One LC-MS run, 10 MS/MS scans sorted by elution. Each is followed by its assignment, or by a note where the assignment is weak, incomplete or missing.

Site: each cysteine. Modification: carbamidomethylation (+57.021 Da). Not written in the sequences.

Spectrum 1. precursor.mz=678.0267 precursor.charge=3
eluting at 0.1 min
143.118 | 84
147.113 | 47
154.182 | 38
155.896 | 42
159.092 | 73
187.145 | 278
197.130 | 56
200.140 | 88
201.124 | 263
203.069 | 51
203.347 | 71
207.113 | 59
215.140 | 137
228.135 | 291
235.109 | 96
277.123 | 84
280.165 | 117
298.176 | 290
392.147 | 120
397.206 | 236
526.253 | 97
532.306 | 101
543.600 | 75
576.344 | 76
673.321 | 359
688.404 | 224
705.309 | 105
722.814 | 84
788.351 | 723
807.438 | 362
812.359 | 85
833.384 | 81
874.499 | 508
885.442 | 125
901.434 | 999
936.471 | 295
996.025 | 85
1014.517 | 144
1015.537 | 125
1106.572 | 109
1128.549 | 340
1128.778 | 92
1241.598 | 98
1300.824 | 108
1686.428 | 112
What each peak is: {"147.113": "y1 +K", "397.206": "y3 +YS", "526.253": "y4 +E", "673.321": "y5 +F", "788.351": "y6 +D", "901.434": "y7 +L", "1014.517": "y8 +I", "215.140": "b2 +IT", "576.344": "b5 +TIF", "197.130": "b2-H2O", "298.176": "b3-H2O", "187.145": "a2", "200.140": "internal IN-CO", "207.113": "internal FS-CO", "228.135": "internal IN", "235.109": "internal FS", "392.147": "internal DFE"}
First choice: ITTIFSQINILDFEYSK
Conf.: very high

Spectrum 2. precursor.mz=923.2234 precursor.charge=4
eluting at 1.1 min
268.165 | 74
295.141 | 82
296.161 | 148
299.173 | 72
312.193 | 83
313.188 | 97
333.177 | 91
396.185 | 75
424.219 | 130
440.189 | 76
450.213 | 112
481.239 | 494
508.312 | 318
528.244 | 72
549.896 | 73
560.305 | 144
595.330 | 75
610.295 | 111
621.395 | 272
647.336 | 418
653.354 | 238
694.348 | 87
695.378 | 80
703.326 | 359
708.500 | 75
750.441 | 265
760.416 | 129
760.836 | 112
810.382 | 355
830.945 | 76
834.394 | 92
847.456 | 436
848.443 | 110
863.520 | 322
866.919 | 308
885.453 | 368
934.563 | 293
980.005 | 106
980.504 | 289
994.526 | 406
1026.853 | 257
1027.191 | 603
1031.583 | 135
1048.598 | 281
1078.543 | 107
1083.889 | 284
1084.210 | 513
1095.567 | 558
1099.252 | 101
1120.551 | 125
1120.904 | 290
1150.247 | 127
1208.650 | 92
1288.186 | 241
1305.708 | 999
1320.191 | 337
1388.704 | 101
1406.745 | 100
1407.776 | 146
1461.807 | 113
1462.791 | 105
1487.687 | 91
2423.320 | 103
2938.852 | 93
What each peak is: {"450.213": "y3 +M[Oxidation]QR", "703.326": "y11²⁺", "760.836": "y12²⁺ +D", "810.382": "y13²⁺ +V", "866.919": "y14²⁺ +L", "980.005": "y16²⁺ +IL", "1320.191": "y22²⁺", "1388.704": "y23²⁺ +H", "1026.853": "y26³⁺ +TSN", "1288.186": "y22-CH4SO²⁺", "296.161": "b3-H2O", "424.219": "b4-H2O", "481.239": "b5-H2O", "695.378": "b7-H2O", "1487.687": "b14-H2O", "299.173": "internal QGI", "313.188": "internal LAQ", "440.189": "internal TSNH", "1027.191": "y26³⁺ isotope"}
First choice: ELAQGITSNHPEVELIILLVDERPEEVTDM[Oxidation]QR
Conf.: high

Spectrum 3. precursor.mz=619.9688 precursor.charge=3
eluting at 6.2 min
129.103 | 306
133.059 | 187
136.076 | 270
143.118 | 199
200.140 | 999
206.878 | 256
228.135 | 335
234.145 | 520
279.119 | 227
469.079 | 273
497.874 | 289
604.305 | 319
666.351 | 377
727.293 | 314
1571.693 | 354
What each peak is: {"234.145": "y2 +SK", "666.351": "y6", "228.135": "b2 +NL", "129.103": "y1-H2O", "200.140": "a2"}
First choice: NLTNLM[Oxidation]LNMMAVFDSK
Conf.: very low
Not ruled out: NLTNLMLNMM[Oxidation]AVFDSK (very low); NLTNLMLNM[Oxidation]MAVFDSK (very low)

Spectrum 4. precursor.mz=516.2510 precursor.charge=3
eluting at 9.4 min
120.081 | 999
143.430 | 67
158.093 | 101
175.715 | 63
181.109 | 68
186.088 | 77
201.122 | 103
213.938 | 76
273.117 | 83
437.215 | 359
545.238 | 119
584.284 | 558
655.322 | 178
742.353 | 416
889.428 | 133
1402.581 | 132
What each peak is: {"437.215": "y3 +FRD", "584.284": "y4 +F", "655.322": "y5 +A", "742.353": "y6 +S", "889.428": "y7 +F", "186.088": "b2 +NA", "545.238": "b5 +DIM", "158.093": "a2", "273.117": "a3", "120.081": "F immonium"}
First choice: NADIMLFSAFFRD
Conf.: very high

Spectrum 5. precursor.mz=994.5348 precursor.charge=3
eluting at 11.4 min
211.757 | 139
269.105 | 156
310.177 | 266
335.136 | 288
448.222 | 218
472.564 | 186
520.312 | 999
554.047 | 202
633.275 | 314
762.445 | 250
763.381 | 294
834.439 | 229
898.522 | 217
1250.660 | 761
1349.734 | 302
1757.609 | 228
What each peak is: {"310.177": "y2 +YK", "520.312": "y4 +PI", "762.445": "y6 +IE", "1250.660": "y11", "1349.734": "y12 +V", "335.136": "b3 +NGY", "448.222": "b4 +L", "763.381": "b7 +MAI", "633.275": "b6-NH3"}
First choice: NGYLMAIAPTSSISILVGTTQTIEPIYK
Conf.: high

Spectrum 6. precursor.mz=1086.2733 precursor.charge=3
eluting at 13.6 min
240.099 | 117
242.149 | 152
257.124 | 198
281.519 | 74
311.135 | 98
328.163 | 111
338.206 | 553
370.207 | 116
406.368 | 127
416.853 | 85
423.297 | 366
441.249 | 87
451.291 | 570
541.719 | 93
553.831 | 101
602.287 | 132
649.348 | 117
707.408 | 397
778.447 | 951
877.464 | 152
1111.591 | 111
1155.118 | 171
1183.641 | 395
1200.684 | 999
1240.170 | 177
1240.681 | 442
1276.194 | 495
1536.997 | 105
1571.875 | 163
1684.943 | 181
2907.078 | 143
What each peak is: {"649.348": "y6", "877.464": "y8 +LD", "1200.684": "y11 +PII", "1684.943": "y15", "1155.118": "y21²⁺", "1183.641": "y22²⁺ +G", "1240.170": "y23²⁺ +L", "338.206": "b3 +[Gln->pyro-Glu]-QIL", "451.291": "b4 +I", "707.408": "b6 +QQ", "778.447": "b7 +A", "423.297": "a4", "242.149": "internal IQ", "257.124": "internal QQ", "328.163": "internal QQA", "370.207": "internal IQQ", "441.249": "internal IQQA", "1240.681": "y23²⁺ isotope"}
First choice: [Gln->pyro-Glu]-QILIQQALGSNNPIVYAHLPIILDETSGKK
Conf.: high

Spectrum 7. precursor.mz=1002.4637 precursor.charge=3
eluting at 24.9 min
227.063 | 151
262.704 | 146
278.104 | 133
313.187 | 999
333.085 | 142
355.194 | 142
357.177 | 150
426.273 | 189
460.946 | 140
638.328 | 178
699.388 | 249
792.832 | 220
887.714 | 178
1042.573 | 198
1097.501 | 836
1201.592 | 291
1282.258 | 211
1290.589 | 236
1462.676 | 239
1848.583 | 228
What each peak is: {"699.388": "y6", "1201.592": "y10", "1290.589": "y21²⁺", "313.187": "b3 +IAQ", "426.273": "b4 +I", "357.177": "internal QID"}
First choice: IAQIDNEIDCCIVEMCQTLSHSLQK
Conf.: low

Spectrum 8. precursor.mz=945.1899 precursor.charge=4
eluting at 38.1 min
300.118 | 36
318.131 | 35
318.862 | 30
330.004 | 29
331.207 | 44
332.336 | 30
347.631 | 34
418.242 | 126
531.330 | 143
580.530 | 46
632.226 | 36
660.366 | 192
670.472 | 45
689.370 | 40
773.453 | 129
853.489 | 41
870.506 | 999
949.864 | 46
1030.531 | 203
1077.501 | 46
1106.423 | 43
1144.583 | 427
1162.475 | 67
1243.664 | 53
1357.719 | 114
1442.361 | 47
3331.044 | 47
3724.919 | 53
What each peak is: {"331.207": "y3 +GVR", "418.242": "y4 +S", "531.330": "y5 +L", "660.366": "y6 +E", "773.453": "y7 +I", "870.506": "y8 +P", "1030.531": "y9 +C", "1144.583": "y10 +N", "1243.664": "y11 +V", "318.131": "b3 +TTD", "853.489": "y8-NH3", "300.118": "b3-H2O"}
First choice: TTDMNNMCMFDGYTHYLNLVLVNCPIELSGVR
Conf.: high

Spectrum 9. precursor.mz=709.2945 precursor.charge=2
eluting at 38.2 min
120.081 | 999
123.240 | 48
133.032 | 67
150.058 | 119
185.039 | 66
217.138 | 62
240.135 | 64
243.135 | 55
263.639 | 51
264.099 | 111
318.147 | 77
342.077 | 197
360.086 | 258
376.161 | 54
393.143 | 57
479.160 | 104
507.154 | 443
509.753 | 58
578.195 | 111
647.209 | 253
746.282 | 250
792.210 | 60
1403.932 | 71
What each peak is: {"150.058": "y1 +M", "264.099": "y2 +N", "393.143": "y3 +E", "318.147": "internal SVM", "120.081": "F immonium"}
First choice: CSEFASVMIENM
Conf.: high

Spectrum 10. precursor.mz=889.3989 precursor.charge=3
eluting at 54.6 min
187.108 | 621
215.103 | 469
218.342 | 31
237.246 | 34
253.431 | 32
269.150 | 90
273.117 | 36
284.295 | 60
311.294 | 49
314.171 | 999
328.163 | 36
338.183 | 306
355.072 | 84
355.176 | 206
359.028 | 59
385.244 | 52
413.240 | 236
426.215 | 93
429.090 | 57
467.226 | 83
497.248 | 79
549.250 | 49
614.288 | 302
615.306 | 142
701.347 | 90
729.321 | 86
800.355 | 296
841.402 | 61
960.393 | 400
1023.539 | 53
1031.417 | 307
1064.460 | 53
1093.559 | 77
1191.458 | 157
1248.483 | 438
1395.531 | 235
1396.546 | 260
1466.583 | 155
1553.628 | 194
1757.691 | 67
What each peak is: {"338.183": "y2 +YR", "467.226": "y3 +E", "614.288": "y4 +F", "729.321": "y5 +D", "800.355": "y6 +A", "960.393": "y7 +C", "1031.417": "y8 +A", "1191.458": "y9 +C", "1248.483": "y10 +G", "1395.531": "y11 +F", "1466.583": "y12 +A", "1553.628": "y13 +S", "1757.691": "y15 +GF", "215.103": "b2 +DV", "314.171": "b3 +V", "413.240": "b4 +V", "187.108": "a2", "385.244": "a4", "355.176": "internal PAW", "426.215": "internal PAWA", "497.248": "internal PAWAA", "1396.546": "y11 isotope"}
First choice: DVVVPAWAAGFSAFGCACADFEYR
Conf.: very high

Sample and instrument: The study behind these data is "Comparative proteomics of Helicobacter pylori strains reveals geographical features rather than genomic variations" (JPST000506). Sample conditions: organism: Helicobacter pylori. Peptides were generated by digestion with trypsin.